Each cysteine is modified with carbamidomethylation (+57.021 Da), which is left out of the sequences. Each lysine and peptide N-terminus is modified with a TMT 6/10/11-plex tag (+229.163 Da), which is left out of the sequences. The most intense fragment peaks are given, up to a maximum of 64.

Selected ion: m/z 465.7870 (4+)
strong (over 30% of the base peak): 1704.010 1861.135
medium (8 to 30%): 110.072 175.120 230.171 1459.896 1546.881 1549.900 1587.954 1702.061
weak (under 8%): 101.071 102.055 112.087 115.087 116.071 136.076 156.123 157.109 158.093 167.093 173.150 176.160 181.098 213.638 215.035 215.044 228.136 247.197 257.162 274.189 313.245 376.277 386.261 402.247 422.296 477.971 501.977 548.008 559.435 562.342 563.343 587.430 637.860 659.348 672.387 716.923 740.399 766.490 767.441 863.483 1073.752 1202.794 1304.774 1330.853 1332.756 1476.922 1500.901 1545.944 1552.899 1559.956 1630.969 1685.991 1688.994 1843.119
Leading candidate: KQKEQEQVR [highly likely]
Modified residues: only the fixed ones
Formula: C72[13C]12H145N20[15N]3O23
Calculated mass: 1859.1197 Da
Share of listed intensity explained: 15%
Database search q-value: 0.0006
Neutral mass: 1859.119 Da
Order not shown by the fragments: Q2-E4, Q5-E6
Ion assignments: 101.071 (immonium Q), 102.055 (immonium E), 112.087 (immonium R-NH3), 157.109 (y1-H2O+), 158.093 (y1-NH3+), 175.120 (y1+), 230.171 (intact tag), 257.162 (y2-NH3+), 274.189 (y2+), 402.247 (y3+), 559.435 (a1+), 587.430 (b1+), 659.348 (y5+)

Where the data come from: Derived from Homo sapiens. The sample: strain: iPSC line with NKX2-1 GFP and SFTPC tdTomato reporters; material: iPSC-derived alveolar epithelial type 2 cells; genotype: doxycycline-inducible KRAS G12D in AAVS1; extract: whole proteome; tmt mix: doxycycline vs vehicle. Protein cleavage by trypsin. What were the spectra measured on? Q Exactive HF-X. Fragment m/z values are singly charged equivalents where a charge could be assigned, and as recorded otherwise.